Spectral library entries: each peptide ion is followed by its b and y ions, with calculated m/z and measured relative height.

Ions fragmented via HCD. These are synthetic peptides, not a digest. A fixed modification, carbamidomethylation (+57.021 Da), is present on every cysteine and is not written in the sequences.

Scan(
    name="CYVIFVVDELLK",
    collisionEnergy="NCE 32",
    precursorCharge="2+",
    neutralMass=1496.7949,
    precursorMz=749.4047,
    peaks=[(147.113, 198, "y1"), (260.197, 89, "y2"), (324.101, 999, "b2"), (423.170, 637, "b3"), (502.324, 123, "y4"), (617.350, 82, "y5"), (716.419, 159, "y6"), (815.487, 217, "y7"), (962.556, 638, "y8"), (1075.640, 362, "y9"), (1174.708, 303, "y10")]
)

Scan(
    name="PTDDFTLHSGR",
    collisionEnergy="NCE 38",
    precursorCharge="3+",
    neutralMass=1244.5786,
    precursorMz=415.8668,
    peaks=[(175.119, 256, "y1"), (199.108, 89, "b2"), (228.619, 384, "y4^2"), (232.140, 155, "y2"), (285.161, 73, "y5^2"), (314.135, 84, "b3"), (319.172, 817, "y3"), (335.685, 75, "y6^2"), (409.219, 69, "y7^2"), (429.162, 299, "b4"), (456.231, 999, "y4"), (466.733, 28, "y8^2"), (524.246, 27, "y9^2"), (569.315, 505, "y5"), (574.770, 9, "y10^2"), (576.230, 39, "b5"), (670.363, 462, "y6"), (677.278, 6, "b6"), (817.432, 164, "y7"), (932.458, 109, "y8"), (1047.485, 40, "y9")]
)

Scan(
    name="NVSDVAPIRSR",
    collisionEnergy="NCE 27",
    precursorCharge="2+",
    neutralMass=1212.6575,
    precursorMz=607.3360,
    peaks=[(175.119, 95, "y1"), (214.119, 177, "b2"), (262.151, 42, "y2"), (314.698, 62, "y5^2"), (350.217, 72, "y6^2"), (399.751, 999, "y7^2"), (416.178, 92, "b4"), (500.780, 149, "y9^2"), (515.246, 76, "b5"), (550.315, 71, "y10^2"), (628.389, 144, "y5"), (699.426, 79, "y6"), (913.521, 48, "y8"), (1000.553, 160, "y9"), (1039.553, 43, "b10")]
)

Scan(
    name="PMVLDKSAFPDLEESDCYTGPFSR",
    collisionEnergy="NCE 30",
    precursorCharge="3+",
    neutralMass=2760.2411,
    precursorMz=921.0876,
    peaks=[(175.119, 249, "y1"), (229.101, 520, "b2"), (262.151, 122, "y2"), (328.169, 359, "b3"), (409.219, 107, "y3"), (441.253, 118, "b4"), (495.260, 113, "b9^2"), (506.272, 394, "y4"), (556.280, 244, "b5"), (563.294, 999, "y5"), (601.300, 237, "b11^2"), (664.341, 853, "y6"), (684.375, 165, "b6"), (722.363, 247, "b13^2"), (786.884, 92, "b14^2"), (827.405, 535, "y7"), (842.444, 181, "b8"), (886.875, 136, "y15^2"), (987.435, 512, "y8"), (989.512, 680, "b9"), (1102.462, 401, "y9"), (1189.494, 631, "y10"), (1318.537, 491, "y11"), (1447.579, 204, "y12")]
)

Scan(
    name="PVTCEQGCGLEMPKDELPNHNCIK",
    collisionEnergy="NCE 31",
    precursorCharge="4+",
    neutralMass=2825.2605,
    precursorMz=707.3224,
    peaks=[(147.113, 168, "y1"), (197.128, 691, "b2"), (260.197, 45, "y2"), (298.176, 262, "b3"), (336.168, 131, "y5^2"), (393.190, 44, "y6^2"), (420.228, 89, "y3"), (441.716, 600, "y7^2"), (458.207, 131, "b4"), (488.914, 228, "y12^3"), (498.258, 249, "y8^2"), (532.594, 154, "y13^3"), (534.270, 212, "y4"), (562.779, 72, "y9^2"), (575.608, 34, "y14^3"), (587.249, 213, "b5"), (613.303, 60, "y15^3"), (620.293, 97, "y10^2"), (632.310, 107, "y16^3"), (671.329, 214, "y5"), (684.340, 98, "y11^2"), (685.653, 73, "y17^3"), (704.661, 138, "y18^3"), (715.308, 188, "b6"), (732.867, 999, "y12^2"), (747.347, 59, "y19^3"), (772.329, 113, "b7"), (785.372, 164, "y6"), (790.361, 70, "y20^3"), (798.387, 373, "y13^2"), (843.704, 138, "y21^3"), (851.865, 64, "b15^2"), (856.364, 33, "b22^3"), (862.908, 379, "y14^2"), (877.387, 283, "y22^3"), (882.425, 609, "y7"), (916.387, 151, "b16^2"), (919.450, 99, "y15^2"), (932.360, 50, "b8"), (947.961, 309, "y16^2"), (972.929, 65, "b17^2"), (989.382, 231, "b9"), (995.509, 71, "y8"), (1027.976, 104, "y17^2"), (1056.487, 280, "y18^2"), (1102.466, 62, "b10"), (1120.516, 123, "y19^2"), (1124.552, 54, "y9"), (1185.038, 150, "y20^2"), (1231.508, 149, "b11"), (1239.579, 78, "y10"), (1362.549, 53, "b12"), (1464.726, 88, "y12")]
)

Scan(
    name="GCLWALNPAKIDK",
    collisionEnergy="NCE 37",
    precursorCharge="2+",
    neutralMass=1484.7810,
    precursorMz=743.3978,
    peaks=[(147.113, 540, "y1"), (218.059, 999, "b2"), (262.140, 264, "y2"), (331.143, 430, "b3"), (375.224, 169, "y3"), (503.319, 263, "y4"), (517.223, 187, "b4"), (671.409, 711, "y6"), (785.452, 256, "y7"), (898.536, 167, "y8"), (969.573, 365, "y9")]
)

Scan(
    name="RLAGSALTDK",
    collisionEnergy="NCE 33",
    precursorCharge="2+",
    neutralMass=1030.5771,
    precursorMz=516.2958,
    peaks=[(147.113, 698, "y1"), (262.140, 623, "y2"), (270.192, 22, "b2"), (278.664, 19, "b6^2"), (335.206, 20, "b7^2"), (363.187, 427, "y3"), (385.730, 103, "b8^2"), (398.251, 57, "b4"), (476.271, 77, "y4"), (485.283, 149, "b5"), (547.309, 18, "y5"), (556.320, 999, "b6"), (669.404, 808, "b7"), (691.362, 29, "y7"), (762.399, 51, "y8"), (770.452, 432, "b8"), (875.483, 60, "y9"), (885.479, 818, "b9")]
)

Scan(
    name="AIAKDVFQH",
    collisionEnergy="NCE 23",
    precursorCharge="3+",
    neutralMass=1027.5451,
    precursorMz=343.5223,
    peaks=[(156.077, 197, "y1"), (185.128, 91, "b2"), (216.106, 12, "y3^2"), (256.166, 2, "b3"), (265.640, 2, "y4^2"), (284.135, 30, "y2"), (299.682, 1, "b6^2"), (384.261, 1, "b4"), (387.201, 156, "y6^2"), (422.719, 999, "y7^2"), (431.204, 114, "y3"), (479.261, 207, "y8^2"), (499.287, 18, "b5"), (530.272, 58, "y4"), (598.356, 17, "b6"), (645.299, 319, "y5"), (745.424, 1, "b7"), (773.394, 26, "y6"), (844.431, 12, "y7")]
)

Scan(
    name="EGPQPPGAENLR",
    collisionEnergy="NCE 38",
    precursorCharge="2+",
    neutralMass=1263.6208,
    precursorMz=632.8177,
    peaks=[(175.119, 100, "y1"), (187.071, 57, "b2"), (284.124, 21, "b3"), (288.203, 23, "y2"), (378.704, 226, "y7^2"), (402.246, 48, "y3"), (412.183, 32, "b4"), (427.230, 310, "y8^2"), (509.235, 21, "b5"), (659.347, 154, "y6"), (734.347, 23, "b8"), (756.400, 418, "y7"), (853.453, 999, "y8"), (981.511, 33, "y9")]
)

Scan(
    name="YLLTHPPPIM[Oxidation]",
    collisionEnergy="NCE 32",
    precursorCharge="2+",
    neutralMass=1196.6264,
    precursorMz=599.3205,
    peaks=[(166.053, 592, "y1"), (277.155, 301, "b2"), (279.137, 53, "y2"), (314.676, 9, "b5^2"), (363.203, 21, "b6^2"), (376.190, 111, "y3"), (390.239, 27, "b3"), (411.729, 47, "b7^2"), (460.255, 12, "b8^2"), (461.247, 7, "y8^2"), (473.243, 203, "y4"), (491.286, 20, "b4"), (570.296, 999, "y5"), (628.345, 145, "b5"), (707.354, 66, "y6"), (725.398, 87, "b6"), (808.402, 115, "y7"), (822.451, 49, "b7"), (919.504, 22, "b8"), (921.486, 403, "y8"), (1032.588, 125, "b9"), (1034.570, 76, "y9")]
)

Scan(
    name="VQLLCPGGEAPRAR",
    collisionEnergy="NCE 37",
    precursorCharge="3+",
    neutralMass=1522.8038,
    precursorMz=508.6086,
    peaks=[(175.119, 89, "y1"), (228.134, 479, "b2"), (246.156, 29, "y2"), (250.159, 11, "y4^2"), (285.677, 92, "y5^2"), (341.218, 110, "b3"), (350.198, 5, "y6^2"), (378.709, 21, "y7^2"), (407.220, 87, "y8^2"), (454.302, 4, "b4"), (455.746, 999, "y9^2"), (499.310, 51, "y4"), (535.762, 630, "y10^2"), (570.347, 83, "y5"), (592.304, 309, "y11^2"), (639.835, 7, "b12^2"), (648.846, 455, "y12^2"), (699.390, 10, "y6"), (712.875, 35, "y13^2"), (756.411, 32, "y7"), (813.433, 56, "y8"), (910.485, 255, "y9"), (1070.516, 28, "y10"), (1122.561, 4, "b11"), (1183.600, 8, "y11")]
)

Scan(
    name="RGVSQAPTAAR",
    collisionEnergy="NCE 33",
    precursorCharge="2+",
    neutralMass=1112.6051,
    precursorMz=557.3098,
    peaks=[(175.119, 999, "y1"), (214.130, 21, "b2"), (246.156, 38, "y2"), (264.648, 13, "b5^2"), (300.167, 172, "b6^2"), (313.198, 46, "b3"), (317.193, 34, "y3"), (348.693, 35, "b7^2"), (399.217, 86, "b8^2"), (400.230, 47, "b4"), (401.214, 27, "y8^2"), (434.735, 61, "b9^2"), (470.254, 40, "b10^2"), (515.294, 177, "y5"), (528.289, 211, "b5"), (586.331, 149, "y6"), (599.326, 514, "b6"), (696.379, 17, "b7"), (714.389, 67, "y7"), (797.426, 151, "b8"), (801.421, 130, "y8"), (868.464, 232, "b9"), (900.490, 76, "y9"), (939.501, 422, "b10"), (957.511, 391, "y10")]
)